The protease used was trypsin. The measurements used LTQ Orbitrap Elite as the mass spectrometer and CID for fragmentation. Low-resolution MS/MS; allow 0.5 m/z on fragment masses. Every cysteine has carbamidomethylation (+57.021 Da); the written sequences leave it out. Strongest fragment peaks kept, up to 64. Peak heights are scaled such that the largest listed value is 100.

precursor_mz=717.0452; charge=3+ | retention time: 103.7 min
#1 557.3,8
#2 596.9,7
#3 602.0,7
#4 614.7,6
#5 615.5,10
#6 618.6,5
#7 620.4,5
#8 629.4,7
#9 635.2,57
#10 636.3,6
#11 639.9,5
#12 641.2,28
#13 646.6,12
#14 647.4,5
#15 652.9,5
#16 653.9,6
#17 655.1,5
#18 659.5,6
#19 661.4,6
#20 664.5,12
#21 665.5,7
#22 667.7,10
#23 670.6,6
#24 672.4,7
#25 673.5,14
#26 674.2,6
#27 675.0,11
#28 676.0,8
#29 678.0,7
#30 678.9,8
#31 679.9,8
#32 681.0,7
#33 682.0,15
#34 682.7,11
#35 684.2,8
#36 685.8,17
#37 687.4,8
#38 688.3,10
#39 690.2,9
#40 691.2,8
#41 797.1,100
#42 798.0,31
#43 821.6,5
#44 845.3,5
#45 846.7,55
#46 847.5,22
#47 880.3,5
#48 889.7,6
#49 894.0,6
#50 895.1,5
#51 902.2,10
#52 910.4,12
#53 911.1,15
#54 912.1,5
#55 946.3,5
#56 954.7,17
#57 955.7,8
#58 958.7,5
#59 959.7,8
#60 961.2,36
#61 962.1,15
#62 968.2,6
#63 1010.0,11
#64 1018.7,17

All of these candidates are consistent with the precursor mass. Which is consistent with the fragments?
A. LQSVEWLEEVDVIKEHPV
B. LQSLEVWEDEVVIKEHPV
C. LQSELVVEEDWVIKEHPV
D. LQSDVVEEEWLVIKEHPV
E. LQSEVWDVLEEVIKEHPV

Pick E, LQSEVWDVLEEVIKEHPV.

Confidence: very high, 99%
Peak identities: 797.1 -> y13++; 846.7 -> y14++; 954.7 -> y16++; 1018.7 -> y17++; 911.1 -> y15++; 646.6 -> y11++; 557.3 -> b5+; 596.9 -> y10++; 821.6 -> y7+